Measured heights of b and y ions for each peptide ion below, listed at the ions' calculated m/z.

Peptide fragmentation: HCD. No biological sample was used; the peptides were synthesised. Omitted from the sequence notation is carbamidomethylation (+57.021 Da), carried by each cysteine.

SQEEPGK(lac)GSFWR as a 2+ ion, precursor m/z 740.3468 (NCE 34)
```text
175.119/1343 "y1"
216.098/3293 "b2"
345.140/1654 "b3"
361.198/256 "y2"
426.722/58 "y6^2"
474.183/237 "b4"
503.759/1431 "y8^2"
508.267/239 "y3"
595.299/271 "y4"
632.801/166 "y10^2"
652.320/1766 "y5"
852.436/358 "y6"
885.395/90 "b8"
909.458/1014 "y7"
1006.510/10000 "y8"
1135.553/1412 "y9"
1264.596/2329 "y10"
```

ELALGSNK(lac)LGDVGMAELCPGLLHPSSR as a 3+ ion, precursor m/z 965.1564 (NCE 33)
```text
175.119/7993 "y1"
243.134/4175 "b2"
314.171/7368 "b3"
446.236/10000 "y4"
482.272/2096 "y9^2"
583.295/4255 "y5"
696.379/2440 "y6"
866.484/1331 "y8"
919.948/1400 "y17^2"
963.537/9653 "y9"
```

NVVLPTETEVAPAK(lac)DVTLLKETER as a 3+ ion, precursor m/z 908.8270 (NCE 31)
```text
175.119/4758 "y1"
214.119/10000 "b2"
304.162/875 "y2"
313.187/9180 "b3"
405.209/295 "y3"
426.271/494 "b4"
495.285/195 "y8^2"
534.252/1415 "y4"
544.819/93 "y9^2"
624.372/177 "b6"
662.347/61 "y5"
702.391/482 "y11^2"
753.414/994 "b7"
775.431/900 "y6"
786.436/2229 "y13^2"
821.954/1895 "y14^2"
871.488/894 "y15^2"
888.515/471 "y7"
986.534/1688 "y17^2"
989.563/508 "y8"
1051.055/1487 "y18^2"
1082.573/137 "b10"
1101.579/529 "y19^2"
1150.105/2791 "y20^2"
1203.658/1431 "y10"
1206.647/435 "y21^2"
1256.181/726 "y22^2"
1403.774/237 "y11"
1474.811/590 "y12"
1571.864/2686 "y13"
1642.901/1370 "y14"
1741.969/154 "y15"
```

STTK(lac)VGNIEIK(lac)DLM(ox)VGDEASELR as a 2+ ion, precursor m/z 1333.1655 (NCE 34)
```text
175.119/10000 "y1"
189.087/1667 "b2"
288.203/5093 "y2"
490.251/4600 "b4"
504.278/1963 "y4"
575.315/5566 "y5"
704.357/6958 "y6"
876.406/8794 "y8"
975.474/4595 "y9"
1122.510/2365 "y10"
1350.621/4133 "y12"
1550.737/3352 "y13"
```

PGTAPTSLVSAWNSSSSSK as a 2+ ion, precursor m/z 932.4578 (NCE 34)
```text
147.113/4648 "y1"
155.081/3948 "b2"
234.145/2198 "y2"
256.129/8887 "b3"
321.177/1475 "y3"
327.166/4707 "b4"
495.241/1047 "y5"
612.299/10000 "b7"
696.316/3809 "y7"
882.395/3071 "y8"
953.432/1605 "y9"
1040.464/5830 "y10"
1139.533/4062 "y11"
1537.749/2242 "y15"
```

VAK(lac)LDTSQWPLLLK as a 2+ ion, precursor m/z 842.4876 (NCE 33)
```text
147.113/1240 "y1"
171.113/817 "b2"
260.197/1824 "y2"
371.229/10000 "b3"
373.281/1394 "y3"
484.313/504 "b4"
486.365/257 "y4"
583.418/8306 "y5"
599.340/243 "b5"
700.388/183 "b6"
757.435/73 "y12^2"
769.497/2490 "y6"
897.556/624 "y7"
915.478/187 "b8"
984.588/2089 "y8"
1085.635/2423 "y9"
1101.557/374 "b9"
1200.662/6401 "y10"
1313.746/4900 "y11"
1513.862/373 "y12"
1584.900/168 "y13"
```

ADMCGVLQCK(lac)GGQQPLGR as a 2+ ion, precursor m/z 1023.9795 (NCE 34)
```text
175.119/5254 "y1"
232.140/3667 "y2"
345.224/848 "y3"
442.277/10000 "y4"
535.164/751 "b5"
570.336/1935 "y5"
755.416/2234 "y7"
812.437/6821 "y8"
1012.553/5361 "y9"
1569.817/1492 "y14"
```

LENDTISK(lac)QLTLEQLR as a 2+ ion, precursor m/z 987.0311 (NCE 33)
```text
175.119/1711 "y1"
243.134/1708 "b2"
288.203/689 "y2"
357.177/398 "b3"
416.262/1656 "y3"
472.204/715 "b4"
545.304/1748 "y4"
573.251/905 "b5"
658.341/155 "b11^2"
658.388/1530 "y5"
686.336/233 "b6"
759.436/3362 "y6"
773.368/126 "b7"
872.520/2722 "y7"
973.484/75 "b8"
1000.579/4048 "y8"
1200.695/2379 "y9"
1214.626/115 "b10"
1287.727/10000 "y10"
1400.811/2334 "y11"
1501.858/1234 "y12"
1616.885/406 "y13"
1730.928/277 "y14"
```

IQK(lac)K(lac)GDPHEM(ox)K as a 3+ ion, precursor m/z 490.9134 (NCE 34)
```text
147.113/3015 "y1"
242.150/2062 "b2"
280.628/1075 "y4^2"
294.148/2620 "y2"
329.155/10000 "y5^2"
423.191/1805 "y3"
442.266/2191 "b3"
515.237/1017 "y8^2"
560.250/3423 "y4"
615.295/1279 "y9^2"
642.382/576 "b4"
657.302/7817 "y5"
829.351/1940 "y7"
1029.467/1259 "y8"
```

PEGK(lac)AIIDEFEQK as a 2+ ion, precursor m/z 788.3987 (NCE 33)
```text
147.113/10000 "y1"
227.103/6924 "b2"
275.171/2407 "y2"
284.124/4402 "b3"
484.240/4863 "b4"
551.282/3071 "y4"
555.277/5381 "b5"
668.361/3430 "b6"
680.325/2266 "y5"
795.352/3484 "y6"
908.436/6738 "y7"
1021.520/5063 "y8"
1092.557/7695 "y9"
1292.673/2249 "y10"
1349.695/5493 "y11"
1478.737/2705 "y12"
```

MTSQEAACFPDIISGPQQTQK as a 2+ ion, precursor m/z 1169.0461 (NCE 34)
```text
147.113/1797 "y1"
233.095/1208 "b2"
376.219/1578 "y3"
448.186/1154 "b4"
504.278/1566 "y4"
729.389/4656 "y6"
786.410/5776 "y7"
873.442/6768 "y8"
986.527/3826 "y9"
1099.611/1251 "y10"
1311.690/10000 "y12"
1458.759/2510 "y13"
1618.789/1298 "y14"
1689.827/1149 "y15"
```

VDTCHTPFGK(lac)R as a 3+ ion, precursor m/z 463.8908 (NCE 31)
```text
175.119/2410 "y1"
215.103/3149 "b2"
216.632/25 "y3^2"
316.150/61 "b3"
338.692/1405 "y5^2"
389.216/180 "y6^2"
432.257/1479 "y3"
457.746/995 "y7^2"
676.378/10000 "y5"
777.425/2683 "y6"
914.484/1332 "y7"
```